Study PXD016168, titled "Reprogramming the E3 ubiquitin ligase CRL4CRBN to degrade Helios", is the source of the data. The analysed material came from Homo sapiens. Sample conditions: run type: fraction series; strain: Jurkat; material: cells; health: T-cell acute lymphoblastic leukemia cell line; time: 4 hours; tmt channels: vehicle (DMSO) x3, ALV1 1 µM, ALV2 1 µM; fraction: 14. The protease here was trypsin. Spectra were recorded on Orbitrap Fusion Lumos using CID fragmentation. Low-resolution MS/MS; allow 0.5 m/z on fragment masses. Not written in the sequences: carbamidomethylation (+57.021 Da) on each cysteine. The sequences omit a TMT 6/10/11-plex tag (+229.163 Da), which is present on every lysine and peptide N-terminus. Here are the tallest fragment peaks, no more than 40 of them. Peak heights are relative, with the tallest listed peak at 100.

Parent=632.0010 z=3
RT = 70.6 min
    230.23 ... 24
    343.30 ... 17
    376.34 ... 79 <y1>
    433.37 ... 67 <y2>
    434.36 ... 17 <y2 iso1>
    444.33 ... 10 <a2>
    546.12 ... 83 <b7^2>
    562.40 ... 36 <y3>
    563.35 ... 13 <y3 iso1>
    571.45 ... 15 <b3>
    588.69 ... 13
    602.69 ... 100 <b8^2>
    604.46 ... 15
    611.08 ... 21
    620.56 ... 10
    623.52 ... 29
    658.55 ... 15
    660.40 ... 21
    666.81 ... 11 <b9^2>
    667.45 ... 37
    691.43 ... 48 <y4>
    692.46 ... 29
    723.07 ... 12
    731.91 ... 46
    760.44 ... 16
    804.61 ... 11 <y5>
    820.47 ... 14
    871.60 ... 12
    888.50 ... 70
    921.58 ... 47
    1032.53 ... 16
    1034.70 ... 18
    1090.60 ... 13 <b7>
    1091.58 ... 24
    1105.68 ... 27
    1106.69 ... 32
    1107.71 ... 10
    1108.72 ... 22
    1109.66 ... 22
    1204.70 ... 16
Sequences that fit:
  EIVEM[+15.9949]NEIEEGK (0.99)
Molecular formula: C75[13C]8H138N16[15N]2O29S; Monoisotopic mass: 1892.9807 Da; Error: +0.3 ppm; Backbone bonds with an ion: 6 of 11; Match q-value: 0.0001; Protein: STE20-like serine/threonine-protein kinase (SLK, Q9H2G2); Protein's organism: Homo sapiens; Precursor neutral mass: 1892.981 Da